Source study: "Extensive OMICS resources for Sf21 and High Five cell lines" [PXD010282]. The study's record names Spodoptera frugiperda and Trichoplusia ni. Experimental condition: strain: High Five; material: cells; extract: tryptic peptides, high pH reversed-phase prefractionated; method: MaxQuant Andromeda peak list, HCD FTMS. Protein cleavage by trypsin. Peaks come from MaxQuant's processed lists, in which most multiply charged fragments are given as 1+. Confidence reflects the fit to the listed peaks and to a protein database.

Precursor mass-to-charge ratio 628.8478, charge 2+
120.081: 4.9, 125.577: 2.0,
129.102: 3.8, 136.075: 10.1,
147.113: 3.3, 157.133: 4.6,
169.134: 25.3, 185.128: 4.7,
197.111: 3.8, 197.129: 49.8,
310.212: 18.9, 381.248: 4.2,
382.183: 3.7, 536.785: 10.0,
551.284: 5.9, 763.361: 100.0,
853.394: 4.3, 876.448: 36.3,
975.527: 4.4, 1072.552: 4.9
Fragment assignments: y6 (763.36), int PV (197.13), y7 (876.45), int PV-CO (169.13), int PVI (310.21), y9++ (536.79), y4 (551.28), y9 (1072.55), b2 (185.13), a2 (157.13), y8 (975.53), b4 (381.25), y1-H2O (129.10), y6++ (382.18), y1 (147.11)
Likeliest peptide: IAPVIPDVSW[Dioxidation]K
Conf.: strong, 85%
Modified residues: dioxidation on W10
Error: -0.2 ppm
Bonds covered: 6 of 10
From protein: Elongator complex protein 1 (LOC113503364, A0A7E5WLQ1)
Organism: Trichoplusia ni
Observed mass: 1255.681 Da